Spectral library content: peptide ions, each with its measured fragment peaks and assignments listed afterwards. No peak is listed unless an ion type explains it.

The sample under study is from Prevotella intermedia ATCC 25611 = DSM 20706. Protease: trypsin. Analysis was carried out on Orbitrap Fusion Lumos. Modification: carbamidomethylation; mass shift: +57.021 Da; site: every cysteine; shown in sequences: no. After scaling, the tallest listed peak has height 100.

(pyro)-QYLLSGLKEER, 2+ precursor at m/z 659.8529
1144.583/1% = b(10)
1044.605/3% = y(9)
1015.547/6% = b(9)
931.521/31% = y(8)
913.513/1% = y(8)-18
818.437/100% = y(7)
801.416/7% = y(7)-17
800.428/4% = y(7)-18
758.409/1% = b(7)
731.405/48% = y(6)
714.380/2% = y(6)-17
674.384/8% = y(5)
650.849/10% = precursor-18^2
645.324/3% = b(6)
627.312/4% = b(6)-18
588.303/4% = b(5)
570.290/2% = b(5)-18
561.299/16% = y(4)
522.807/9% = y(9)^2
513.800/1% = y(9)-18^2
501.271/13% = b(4)
473.276/4% = a(4)
466.264/23% = y(8)^2
457.260/2% = y(8)-18^2
433.205/10% = y(3)
415.193/1% = y(3)-18
409.722/28% = y(7)^2
388.187/35% = b(3)
371.230/2% = int LKE
366.207/5% = y(6)^2
360.192/8% = a(3)
314.207/2% = int LLS
304.162/19% = y(2)
275.103/2% = b(2)
258.146/1% = int KE
247.108/5% = a(2)
201.123/4% = int LS
175.119/9% = y(1)
173.128/1% = int LS-28
171.113/2% = int GL
143.118/3% = int GL-28
136.076/1% = Imm-Y
Probability: 0.99

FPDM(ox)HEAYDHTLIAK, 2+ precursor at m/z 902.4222
1496.727/31% = y(13)-64 M+1
1495.713/22% = y(13)-64
1160.597/31% = y(10)
1122.418/38% = b(9)
1058.425/37% = b(9)-64
1031.555/49% = y(9)
960.522/23% = y(8)
870.926/98% = precursor-64^2 M+1
870.425/52% = precursor-64^2
829.383/22% = b(14)^2
773.297/18% = b(6)
737.308/30% = b(12)^2
728.307/32% = b(12)-18^2
709.294/30% = b(6)-64
682.424/33% = y(6)
680.768/54% = b(11)^2
672.264/100% = b(11)-18^2 M+1
671.762/91% = b(11)-18^2
630.747/42% = b(10)^2 M+1
630.245/37% = b(10)^2
580.252/16% = b(5)-64
545.368/38% = y(5)
444.316/22% = y(4)
443.194/25% = b(4)-64
360.155/37% = b(3)
360.122/19% = int PDM(ox)
331.235/64% = y(3)
245.129/25% = b(2)
218.150/84% = y(2)
217.133/27% = a(2)
200.139/15% = y(2)-18
147.113/29% = y(1)
130.086/18% = y(1)-17
129.102/24% = y(1)-18
120.081/29% = Imm-F
110.071/61% = Imm-H
Probability: 0.99

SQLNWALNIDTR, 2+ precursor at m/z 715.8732
1215.651/53% = y(10)
1102.567/70% = y(9)
1085.539/7% = y(9)-17
988.524/54% = y(8)
802.444/86% = y(7)
731.406/51% = y(6)
707.362/12% = precursor-17^2
683.322/10% = b(6)-17
629.308/8% = b(5)
618.322/29% = y(5)
612.283/5% = b(5)-17
601.299/4% = y(5)-17
504.279/9% = y(4)
443.226/7% = b(4)
426.201/9% = b(4)-17
391.194/12% = y(3)
372.170/3% = int NWA
329.183/15% = b(3)
301.130/5% = int NW
276.167/72% = y(2)
229.118/4% = int ID
228.135/8% = int LN
216.098/100% = b(2)
201.123/5% = int ID-28
199.071/8% = b(2)-17
198.088/3% = b(2)-18
175.119/10% = y(1)
159.092/11% = Imm-W
101.071/4% = Imm-Q
Probability: 0.99

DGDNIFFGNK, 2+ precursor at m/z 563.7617
954.465/6% = y(8)
937.440/3% = y(8)-17
839.441/15% = y(7)
822.412/3% = y(7)-17
725.398/22% = y(6)
612.314/100% = y(5)
595.288/4% = y(5)-17
515.210/12% = b(5)
498.183/4% = b(5)-17
497.200/3% = b(5)-18
487.215/5% = a(5)
466.208/4% = int FFGN
465.246/59% = y(4)
448.221/3% = y(4)-17
447.235/2% = y(4)-18
402.126/26% = b(4)
400.183/3% = int GDNI
385.099/8% = b(4)-17
384.115/8% = b(4)-18
375.203/3% = int NIF
374.131/3% = a(4)
352.165/4% = int FFG
343.161/2% = int DNI
319.140/2% = int FGN
318.177/47% = y(3)
301.151/5% = y(3)-17
295.144/7% = int FF
288.083/19% = b(3)
287.099/6% = int GDN
270.072/9% = b(3)-18
267.149/9% = int FF-28
261.156/15% = y(2)
244.129/6% = y(2)-17
243.145/3% = y(2)-18
230.077/12% = int DN
228.135/3% = int NI
200.139/8% = int NI-28
173.056/25% = b(2)
147.113/19% = y(1)
145.061/12% = a(2)
130.086/8% = y(1)-17
129.102/35% = y(1)-18
120.081/22% = Imm-F
88.039/9% = a(1)
87.055/3% = Imm-N
86.096/14% = Imm-L/I
84.080/6% = Imm-K-17
Probability: 0.99